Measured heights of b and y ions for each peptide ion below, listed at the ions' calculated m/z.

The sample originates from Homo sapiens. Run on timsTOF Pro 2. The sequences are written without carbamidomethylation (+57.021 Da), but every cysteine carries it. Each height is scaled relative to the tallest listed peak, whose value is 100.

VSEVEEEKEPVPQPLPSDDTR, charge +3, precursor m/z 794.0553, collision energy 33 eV
345.656 <65%> <y6^2+>
415.219 <73%> <b4>
544.261 <49%> <b5>
563.280 <100%> <y10^2+>
690.305 <79%> <y6>
789.388 <77%> <b14^2+>
900.442 <35%> <y8>
983.474 <89%> <y17^2+>
1059.484 <33%> <b9>
1141.045 <87%> <y20^2+>
1255.605 <69%> <b11>

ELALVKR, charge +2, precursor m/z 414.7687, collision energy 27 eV
303.214 <76%> <y2>
402.282 <68%> <y3>
515.366 <55%> <y4>
586.404 <100%> <y5>
654.419 <44%> <b6>

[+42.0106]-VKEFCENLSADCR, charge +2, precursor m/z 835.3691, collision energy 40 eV
835.365 <100%> <b6>
835.373 <38%> <y7>
1124.446 <38%> <y9>
1271.514 <29%> <y10>
1495.619 <24%> <b12>

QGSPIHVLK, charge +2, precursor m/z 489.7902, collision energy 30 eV
359.265 <65%> <y3>
496.324 <100%> <y4>
706.461 <42%> <y6>
719.383 <44%> <b7>
793.493 <35%> <y7>
850.515 <33%> <y8>

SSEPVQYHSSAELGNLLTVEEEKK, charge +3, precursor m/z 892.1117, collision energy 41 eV
275.208 <29%> <y2>
401.167 <62%> <b4>
488.271 <64%> <y8^2+>
500.235 <60%> <b5>
544.814 <73%> <y9^2+>
601.835 <84%> <y10^2+>
628.294 <37%> <b6>
686.888 <100%> <y12^2+>
761.404 <53%> <y6>
791.357 <70%> <b7>
793.858 <30%> <b15^2+>
850.400 <69%> <b16^2+>
862.452 <40%> <y7>
957.466 <37%> <b18^2+>
975.536 <32%> <y8>
1015.448 <93%> <b9>
1088.050 <5%> <y19^2+>
1088.620 <54%> <y9>
1137.584 <66%> <y20^2+>
1186.111 <30%> <y21^2+>
1200.564 <67%> <b22^2+>
1259.684 <53%> <y11>
1415.644 <36%> <b13>

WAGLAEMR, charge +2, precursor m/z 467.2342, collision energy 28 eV
258.124 <65%> <b2>
428.229 <59%> <b4>
435.202 <48%> <y3>
506.239 <60%> <y4>
619.323 <95%> <y5>
628.309 <50%> <b6>
676.345 <77%> <y6>
747.382 <100%> <y7>

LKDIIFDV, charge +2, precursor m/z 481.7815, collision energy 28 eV
233.113 <52%> <y2>
357.213 <78%> <b3>
380.182 <59%> <y3>
470.297 <68%> <b4>
583.381 <43%> <b5>
730.450 <57%> <b6>
845.477 <45%> <b7>
849.472 <100%> <y7>

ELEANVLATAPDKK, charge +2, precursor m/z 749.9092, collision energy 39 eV
443.214 <76%> <b4>
487.287 <83%> <y4>
558.325 <100%> <y5>
659.372 <66%> <y6>
730.409 <35%> <y7>
843.493 <47%> <y8>
942.562 <71%> <y9>
1127.642 <31%> <y11>
1256.684 <26%> <y12>

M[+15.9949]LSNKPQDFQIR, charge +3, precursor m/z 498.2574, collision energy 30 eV
516.285 <100%> <y8^2+>
563.330 <33%> <y4>
678.357 <52%> <y5>
806.416 <71%> <y6>
903.468 <6%> <y7>
1031.563 <55%> <y8>

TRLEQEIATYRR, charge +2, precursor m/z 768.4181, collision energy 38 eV
494.283 <47%> <y3>
500.283 <100%> <b4>
757.384 <40%> <b6>
779.452 <62%> <y6>
1036.553 <50%> <y8>
1205.616 <62%> <b10>
1278.680 <35%> <y10>
1361.717 <41%> <b11>

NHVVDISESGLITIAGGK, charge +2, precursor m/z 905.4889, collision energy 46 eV
252.109 <56%> <b2>
332.193 <48%> <y4>
351.178 <60%> <b3>
450.246 <52%> <b4>
546.325 <100%> <y6>
565.273 <47%> <b5>
678.357 <37%> <b6>
765.389 <47%> <b7>
772.493 <71%> <y8>
829.514 <50%> <y9>
916.546 <53%> <y10>
1045.589 <31%> <y11>
1132.621 <34%> <y12>
1151.569 <55%> <b11>
1245.705 <26%> <y13>
1264.653 <52%> <b12>
1360.732 <41%> <y14>
1365.701 <60%> <b13>
1459.800 <49%> <y15>
1478.785 <40%> <b14>
1558.869 <76%> <y16>

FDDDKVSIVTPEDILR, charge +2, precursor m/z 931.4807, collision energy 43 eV
621.251 <61%> <b5>
720.320 <59%> <b6>
742.409 <34%> <y6>
807.352 <54%> <b7>
843.457 <68%> <y7>
920.436 <63%> <b8>
942.525 <95%> <y8>
1019.504 <95%> <b9>
1055.609 <6%> <y9>
1120.552 <100%> <b10>
1142.642 <97%> <y10>

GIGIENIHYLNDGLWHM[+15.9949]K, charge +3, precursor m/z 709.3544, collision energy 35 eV
431.207 <47%> <y3>
470.261 <64%> <b5>
617.286 <42%> <y4>
771.880 <100%> <y12^2+>
787.392 <43%> <y6>
828.901 <89%> <y13^2+>
834.447 <64%> <b8>
893.422 <58%> <y14^2+>
949.965 <51%> <y15^2+>
978.475 <45%> <y16^2+>
1339.664 <41%> <b12>
1396.686 <27%> <b13>
1429.668 <22%> <y11>